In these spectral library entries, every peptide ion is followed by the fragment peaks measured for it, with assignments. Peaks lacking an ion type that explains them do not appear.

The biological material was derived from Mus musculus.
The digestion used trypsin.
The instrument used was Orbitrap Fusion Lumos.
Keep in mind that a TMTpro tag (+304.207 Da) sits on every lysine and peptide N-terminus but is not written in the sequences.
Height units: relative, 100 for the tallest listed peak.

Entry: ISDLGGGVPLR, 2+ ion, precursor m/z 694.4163
169.13 4 internal VP-CO
175.12 37 y(1)
183.15 14 internal PL-CO
197.13 3 internal VP
211.14 12 internal PL
271.18 5 y(5)²⁺
305.21 29 whole tag
368.23 44 y(3)-NH3
385.26 21 y(3)
390.30 12 a(1)
418.30 28 b(1)
505.33 7 b(2)
541.35 4 y(5)
598.37 3 y(6)
620.36 39 b(3)
655.39 11 y(7)
733.44 7 b(4)
768.47 100 y(8)
847.49 6 b(6)
883.50 6 y(9)
904.51 31 b(7)
952.53 3 y(10)-H2O
970.53 36 y(10)
975.58 12 a(8)
1003.57 22 b(8)
Est. probability: 0.99

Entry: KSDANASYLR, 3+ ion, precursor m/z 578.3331
136.08 19 Y immonium
175.12 73 y(1)
305.21 49 whole tag
369.26 11 b(1)²⁺
470.29 34 b(3)²⁺
505.81 16 b(4)²⁺
538.29 10 y(4)
562.83 28 b(5)²⁺
598.35 17 b(6)²⁺
632.86 24 b(7)-H2O²⁺
794.41 100 y(7)
996.47 30 y(9)
1282.72 59 b(7)
1427.78 19 b(8)-H2O
1558.86 13 b(9)
Est. probability: 0.99

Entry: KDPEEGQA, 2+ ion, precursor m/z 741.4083
200.10 5 y(2)-H2O
305.21 15 whole tag
356.14 5 internal PEE
541.23 3 internal PEEGQ
630.27 14 y(6)
737.52 6 b(1)
852.54 100 b(2)
1050.64 5 a(4)
1078.64 20 b(4)
1179.69 6 a(5)
1207.68 17 b(5)
1264.71 10 b(6)
1364.77 10 a(7)
1392.76 17 b(7)
Est. probability: 0.98

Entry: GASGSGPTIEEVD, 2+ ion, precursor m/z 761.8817
171.11 9 internal PT-CO
181.10 18 internal PT-H2O
199.11 7 internal PT
215.14 4 internal TI
231.10 6 internal EE-CO
233.11 13 y(2)
238.12 19 internal GPT-H2O
241.08 11 internal EE-H2O
243.13 12 internal IE
256.13 5 internal GPT
259.09 21 internal EE
305.21 4 whole tag
340.15 3 internal EEV-H2O
358.16 2 internal EEV
362.24 8 b(1)
372.18 7 internal IEE
405.28 3 a(2)
433.27 17 b(2)
441.23 5 internal PTIE
520.30 17 b(3)
559.31 4 b(4)-H2O
577.33 21 b(4)
636.36 7 a(5)
646.35 18 b(5)-H2O
664.36 55 b(5)
693.38 3 a(6)
703.37 29 b(6)-H2O
721.38 90 b(6)
800.42 6 b(7)-H2O
818.43 8 b(7)
891.48 19 a(8)
901.47 100 b(8)-H2O
919.48 73 b(8)
1004.57 8 a(9)
1014.55 23 b(9)-H2O
1032.56 12 b(9)
1133.61 3 a(10)
1143.60 7 b(10)-H2O
1161.60 11 b(10)
1290.65 5 b(11)
Est. probability: 0.99

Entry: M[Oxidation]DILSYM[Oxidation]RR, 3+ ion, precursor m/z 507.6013
112.09 7 R-NH3 immonium
136.08 9 Y immonium
175.12 42 y(1)
305.21 6 whole tag
414.26 6 y(3)-CH4SO
452.25 15 b(1)
567.28 47 b(2)
577.32 11 y(4)-CH4SO
616.36 40 b(3)-CH4SO
624.29 7 y(4)-NH3
652.37 8 a(3)
664.35 30 y(5)-CH4SO
680.36 15 b(3)
711.32 26 y(5)-NH3
728.35 7 y(5)
729.45 9 b(4)-CH4SO
777.44 16 y(6)-CH4SO
816.48 6 b(5)-CH4SO
824.41 9 y(6)-NH3
841.43 6 y(6)
890.52 78 y(7)-CH4SO
954.52 34 y(7)
1005.55 100 y(8)-CH4SO
1069.55 5 y(8)
Est. probability: 0.99